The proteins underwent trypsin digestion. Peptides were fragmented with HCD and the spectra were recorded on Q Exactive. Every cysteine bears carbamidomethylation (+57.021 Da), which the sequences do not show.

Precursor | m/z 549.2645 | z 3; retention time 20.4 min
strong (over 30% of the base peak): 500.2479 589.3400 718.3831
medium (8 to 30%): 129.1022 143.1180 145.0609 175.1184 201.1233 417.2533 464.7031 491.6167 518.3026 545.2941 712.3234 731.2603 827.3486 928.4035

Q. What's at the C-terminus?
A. R = arginine.

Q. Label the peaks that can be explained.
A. y1 175.12 | y2 417.25 | y3 518.30 | y4 589.34 | y5 718.38 | b4 500.25 | b6 712.32 | b7 827.35 | b8 928.40 | b8^2 464.70

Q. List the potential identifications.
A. IRDDPDDTEATK[+114.0429]R (prob. 99%)

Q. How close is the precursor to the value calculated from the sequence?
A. Calculation gives m/z 549.2641, hence an error of +0.8 ppm.

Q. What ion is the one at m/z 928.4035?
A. The annotation at m/z 928.4035 is b8, which stands for the first 8 residues (IRDDPDDT), charge 1+.

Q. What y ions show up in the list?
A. y1, y2, y3, y4 and y5.